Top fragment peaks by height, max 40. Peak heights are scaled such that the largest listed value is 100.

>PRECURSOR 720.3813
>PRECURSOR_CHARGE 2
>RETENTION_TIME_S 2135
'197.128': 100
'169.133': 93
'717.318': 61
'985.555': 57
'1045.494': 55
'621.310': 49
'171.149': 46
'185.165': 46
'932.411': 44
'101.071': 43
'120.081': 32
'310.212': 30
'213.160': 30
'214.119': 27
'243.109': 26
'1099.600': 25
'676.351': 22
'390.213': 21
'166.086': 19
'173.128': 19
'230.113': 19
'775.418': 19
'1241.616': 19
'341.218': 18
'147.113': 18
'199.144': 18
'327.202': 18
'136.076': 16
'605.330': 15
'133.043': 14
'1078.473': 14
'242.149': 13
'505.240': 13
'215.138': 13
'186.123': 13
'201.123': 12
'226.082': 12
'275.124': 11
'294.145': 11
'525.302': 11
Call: VVPVLSQPDDGWK
Conf.: secure, 99%
Other candidates: none in contention
PTMs: none
Elemental formula: C66H102N16O20
Precursor error: +1.7 ppm
Matched intensity: 37%
Bonds covered: 7 of 12
From protein: F9L1.8 protein (FNRL, Q9XI55)
Protein's organism: Arabidopsis thaliana
Precursor neutral mass: 1438.748 Da
Residues whose order the peaks leave open: P3-V4, S6-Q7, P8-D9, G11-W12
What each peak is:
| m/z | ion |
|---|---|
| 101.071 | imm Q |
| 147.113 | y1 |
| 171.149 | a2 |
| 199.144 | b2 |
| 310.212 | internal-PVL |
| 390.213 | y3 |
| 505.240 | y4 |
| 525.302 | internal-PVLSQ |
| 621.310 | y11++ |
| 717.318 | y6 |
| 932.411 | y8 |
| 1045.494 | y9 |
| 1241.616 | y11 |
Likely interfering peptide: VLQNPIVTEVAEK, 2+, precursor 720.41. Ions: b2 213.160, b3 341.218, y6 676.351, y7 775.418, y9 985.555, y10 1099.600

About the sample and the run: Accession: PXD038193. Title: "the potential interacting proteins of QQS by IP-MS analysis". The analysed material came from Arabidopsis thaliana. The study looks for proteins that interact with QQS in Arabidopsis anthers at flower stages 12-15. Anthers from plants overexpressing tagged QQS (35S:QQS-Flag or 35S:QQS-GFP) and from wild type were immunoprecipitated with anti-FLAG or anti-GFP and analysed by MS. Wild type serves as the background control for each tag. Experimental condition: material: anthers; time: flower stage 12-15; genotype: wild type; extract: anti-FLAG immunoprecipitation. enzyme=trypsin. Setup: LTQ, HCD.